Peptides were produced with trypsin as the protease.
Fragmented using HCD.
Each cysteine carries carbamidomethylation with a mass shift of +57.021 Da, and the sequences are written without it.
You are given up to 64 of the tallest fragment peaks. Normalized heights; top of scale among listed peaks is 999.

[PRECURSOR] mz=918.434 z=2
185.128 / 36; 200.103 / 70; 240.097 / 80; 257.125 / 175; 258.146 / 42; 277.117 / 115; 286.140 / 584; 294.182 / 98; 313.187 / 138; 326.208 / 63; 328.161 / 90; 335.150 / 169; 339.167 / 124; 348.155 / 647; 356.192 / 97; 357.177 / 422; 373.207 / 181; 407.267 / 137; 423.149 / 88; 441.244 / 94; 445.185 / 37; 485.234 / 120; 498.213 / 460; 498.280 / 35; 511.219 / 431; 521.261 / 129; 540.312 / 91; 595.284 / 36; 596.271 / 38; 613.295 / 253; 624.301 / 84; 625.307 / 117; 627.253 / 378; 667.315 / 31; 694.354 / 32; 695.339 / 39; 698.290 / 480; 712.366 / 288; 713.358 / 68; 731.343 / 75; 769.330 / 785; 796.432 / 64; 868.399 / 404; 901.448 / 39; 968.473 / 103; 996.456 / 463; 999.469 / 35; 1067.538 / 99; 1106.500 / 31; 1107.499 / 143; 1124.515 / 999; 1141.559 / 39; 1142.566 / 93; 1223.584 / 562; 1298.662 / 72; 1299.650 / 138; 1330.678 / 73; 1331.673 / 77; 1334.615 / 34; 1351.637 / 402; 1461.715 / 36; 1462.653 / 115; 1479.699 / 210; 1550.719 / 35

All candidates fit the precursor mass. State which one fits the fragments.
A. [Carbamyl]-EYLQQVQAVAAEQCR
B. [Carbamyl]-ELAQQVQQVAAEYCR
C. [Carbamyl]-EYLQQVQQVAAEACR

B. Matched b and y ions: 2 for A, 19 for B and 2 for C.

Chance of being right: 0.99
Peak identities:
335.15	y2
498.21	y3
627.25	y4
698.29	y5
769.33	y6
868.40	y7
996.46	y8
1124.52	y9
1223.58	y10
1351.64	y11
1479.70	y12
1550.72	y13
286.14	b2
357.18	b3
485.23	b4
613.30	b5
712.37	b6
968.47	b8
1067.54	b9
1106.50	y9-H2O
1107.50	y9-NH3
1334.62	y11-NH3
667.32	y11-H2O²⁺
731.34	y12-H2O²⁺
339.17	b3-H2O
595.28	b5-H2O
596.27	b5-NH3
694.35	b6-H2O
695.34	b6-NH3
258.15	a2
185.13	internal LA
200.10	internal AQ
257.13	internal QQ
313.19	internal LAQ
328.16	internal AQQ
356.19	internal QQV
441.24	internal LAQQ